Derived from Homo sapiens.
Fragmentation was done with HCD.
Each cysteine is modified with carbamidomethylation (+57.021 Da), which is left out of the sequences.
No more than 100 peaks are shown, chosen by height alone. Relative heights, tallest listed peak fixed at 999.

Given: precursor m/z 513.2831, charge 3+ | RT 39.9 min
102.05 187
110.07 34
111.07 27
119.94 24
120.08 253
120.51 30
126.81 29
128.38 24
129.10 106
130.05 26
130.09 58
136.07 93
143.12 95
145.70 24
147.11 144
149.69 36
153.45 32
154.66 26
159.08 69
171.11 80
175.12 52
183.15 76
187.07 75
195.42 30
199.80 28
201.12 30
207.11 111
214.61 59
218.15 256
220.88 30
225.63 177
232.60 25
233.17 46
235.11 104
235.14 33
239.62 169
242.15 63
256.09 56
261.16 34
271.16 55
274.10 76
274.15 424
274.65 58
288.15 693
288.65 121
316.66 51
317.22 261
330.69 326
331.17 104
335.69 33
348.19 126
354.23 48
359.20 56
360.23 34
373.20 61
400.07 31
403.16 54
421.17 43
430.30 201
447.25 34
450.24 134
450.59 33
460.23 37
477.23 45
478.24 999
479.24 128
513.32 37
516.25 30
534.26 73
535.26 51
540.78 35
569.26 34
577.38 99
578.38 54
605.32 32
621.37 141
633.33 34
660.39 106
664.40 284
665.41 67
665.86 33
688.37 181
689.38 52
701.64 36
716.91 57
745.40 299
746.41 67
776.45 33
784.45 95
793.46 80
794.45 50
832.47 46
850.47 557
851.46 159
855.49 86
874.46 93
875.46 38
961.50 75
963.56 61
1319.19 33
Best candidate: SSRFPLGESFLVAK [99%]
Protein: Thyroglobulin (TG, P01266)
Protein's organism: Homo sapiens
Precursor neutral mass: 1536.827 Da
Order taken from the database: S1-R3
Peak identities:
478.24  b4
288.15  b5^2
850.47  y8
745.40  b7
664.40  y6
317.22  y3
218.15  y2
120.08  imm(F)
430.30  y4
102.05  imm(E)
688.37  b6
239.62  b4^2
147.11  y1
450.24  a4
479.24  b4+i
348.19  int. SFL
288.65  b5^2+i
207.11  int. SF-28
129.10  y1-18
660.39  a6
235.11  int. SF
331.17  b3
577.38  y5
143.12  int. LG-28
171.11  int. LG
274.10  int. GES
187.07  int. GE
159.08  int. GE-28
665.41  y6+i
963.56  y9
373.20  b7^2
130.09  y1-17
716.91  y13-18^2
256.09  int. GES-18
578.38  y5+i
689.38  b6+i
233.17  int. FL-28
477.23  int. ESFL
421.17  int. GESF
460.23  b4-18
261.16  int. FL
360.23  int. FLV
335.69  b6-18^2
201.12  y2-17